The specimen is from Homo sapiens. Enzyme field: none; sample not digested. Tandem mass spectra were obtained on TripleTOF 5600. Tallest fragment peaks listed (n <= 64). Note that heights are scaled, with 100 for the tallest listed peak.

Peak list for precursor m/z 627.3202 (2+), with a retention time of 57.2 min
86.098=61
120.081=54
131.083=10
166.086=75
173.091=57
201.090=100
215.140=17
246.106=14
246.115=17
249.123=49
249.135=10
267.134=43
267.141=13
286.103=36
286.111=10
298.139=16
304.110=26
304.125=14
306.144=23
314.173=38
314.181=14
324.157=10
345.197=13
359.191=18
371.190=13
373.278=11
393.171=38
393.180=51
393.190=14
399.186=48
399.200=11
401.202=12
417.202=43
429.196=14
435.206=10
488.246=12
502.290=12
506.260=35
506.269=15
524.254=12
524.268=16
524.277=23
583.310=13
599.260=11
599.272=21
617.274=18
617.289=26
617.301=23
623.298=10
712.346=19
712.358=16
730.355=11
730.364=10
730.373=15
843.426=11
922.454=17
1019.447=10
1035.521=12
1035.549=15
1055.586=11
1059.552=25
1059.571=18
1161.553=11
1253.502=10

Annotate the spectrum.
ion	m/z
L/I immonium	86.098
F immonium	120.081
y1	166.086
a2	173.091
b2	201.090
int TI	215.140
y2-H2O	249.123
y2	267.134
y3-H2O	306.144
b3	314.173
y3	324.157
int ISGT	359.191
y4-H2O	393.180
b4	401.202
y5-H2O	506.260
y5	524.268
b6-H2O	599.272
b6	617.274
b7-H2O	712.346
b7	730.364
y9-H2O	922.454
y10-H2O	1035.549

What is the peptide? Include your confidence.
AEISDTIISGTF (99%)

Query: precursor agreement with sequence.
Taking 627.3166 as the calculated m/z, the error equals +5.7 ppm.

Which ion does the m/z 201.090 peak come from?
The peak at m/z 201.090 is b2: the first 2 residues (AE), charge 1+.

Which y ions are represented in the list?
y1, y2, y3 and y5.

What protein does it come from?
Sigma non-opioid intracellular receptor 1 (SIGMAR1, Q99720), residues 122 to 133.